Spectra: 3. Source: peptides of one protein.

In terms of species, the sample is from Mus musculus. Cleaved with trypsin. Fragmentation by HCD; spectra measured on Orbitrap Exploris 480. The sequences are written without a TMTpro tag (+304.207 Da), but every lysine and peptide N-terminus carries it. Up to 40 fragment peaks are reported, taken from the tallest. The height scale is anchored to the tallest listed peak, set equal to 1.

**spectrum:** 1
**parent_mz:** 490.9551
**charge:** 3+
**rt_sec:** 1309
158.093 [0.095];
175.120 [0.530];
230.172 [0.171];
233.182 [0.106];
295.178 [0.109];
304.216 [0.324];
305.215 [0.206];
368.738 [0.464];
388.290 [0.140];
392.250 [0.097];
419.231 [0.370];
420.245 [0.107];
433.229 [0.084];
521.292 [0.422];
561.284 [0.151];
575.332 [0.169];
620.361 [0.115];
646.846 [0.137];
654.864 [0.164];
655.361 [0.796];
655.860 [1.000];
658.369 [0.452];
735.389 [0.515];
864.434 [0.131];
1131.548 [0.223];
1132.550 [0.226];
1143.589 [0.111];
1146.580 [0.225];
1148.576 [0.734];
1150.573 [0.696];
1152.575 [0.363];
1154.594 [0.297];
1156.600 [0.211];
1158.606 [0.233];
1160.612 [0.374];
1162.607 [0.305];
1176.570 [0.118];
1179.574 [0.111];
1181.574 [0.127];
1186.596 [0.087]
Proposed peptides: {"SEVDEKR": "secure"}
Explained peaks: y1-NH3 158.09, y1 175.12, y2²⁺ 304.22, intact tag 305.22, y3²⁺ 368.74, b1 392.25, b2 521.29, b3 620.36, b4 735.39, b5 864.43

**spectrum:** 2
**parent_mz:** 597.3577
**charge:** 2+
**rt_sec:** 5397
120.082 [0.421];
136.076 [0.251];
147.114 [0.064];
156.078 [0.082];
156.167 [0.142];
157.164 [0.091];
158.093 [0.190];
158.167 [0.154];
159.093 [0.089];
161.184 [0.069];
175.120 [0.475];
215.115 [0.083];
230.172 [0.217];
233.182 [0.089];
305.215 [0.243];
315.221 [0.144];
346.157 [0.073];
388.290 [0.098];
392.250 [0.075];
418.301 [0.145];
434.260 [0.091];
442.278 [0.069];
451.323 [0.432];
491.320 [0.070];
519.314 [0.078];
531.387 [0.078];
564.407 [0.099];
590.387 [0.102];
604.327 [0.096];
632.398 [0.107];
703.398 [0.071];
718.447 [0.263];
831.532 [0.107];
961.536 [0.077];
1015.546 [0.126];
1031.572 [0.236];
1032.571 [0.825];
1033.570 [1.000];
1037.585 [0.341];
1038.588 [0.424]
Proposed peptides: {"SVVAGLMGR": "secure"}
Explained peaks: y1-NH3 158.09, y1 175.12, y2-NH3 215.12, intact tag 305.22, y3-NH3 346.16, b1 392.25, b2 491.32, b3 590.39, y6 604.33, y7 703.40, b5 718.45, b6 831.53

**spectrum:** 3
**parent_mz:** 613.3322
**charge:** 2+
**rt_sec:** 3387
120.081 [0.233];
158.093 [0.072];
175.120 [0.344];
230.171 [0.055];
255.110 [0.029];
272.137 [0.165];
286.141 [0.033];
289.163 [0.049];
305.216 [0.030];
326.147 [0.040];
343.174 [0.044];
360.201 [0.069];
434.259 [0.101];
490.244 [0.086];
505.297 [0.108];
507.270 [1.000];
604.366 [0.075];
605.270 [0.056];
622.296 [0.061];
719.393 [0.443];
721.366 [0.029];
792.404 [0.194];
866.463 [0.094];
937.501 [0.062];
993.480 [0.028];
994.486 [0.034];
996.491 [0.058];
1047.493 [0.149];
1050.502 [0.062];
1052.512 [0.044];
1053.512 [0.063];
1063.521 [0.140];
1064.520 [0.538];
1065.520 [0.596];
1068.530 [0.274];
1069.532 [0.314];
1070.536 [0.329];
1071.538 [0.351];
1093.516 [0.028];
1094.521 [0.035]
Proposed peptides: {"EAVDFANR": "secure"}
Explained peaks: immonium F 120.08, y1-NH3 158.09, y1 175.12, y2-NH3 272.14, internal AVD 286.14, y2 289.16, intact tag 305.22, y3-NH3 343.17, y3 360.20, b1 434.26, y4-NH3 490.24, b2 505.30, y4 507.27, b3 604.37, y5-NH3 605.27, y5 622.30, b4 719.39, y6 721.37, y7 792.40, b5 866.46, b6 937.50

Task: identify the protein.
Dystonin (Dst, Q91ZU6).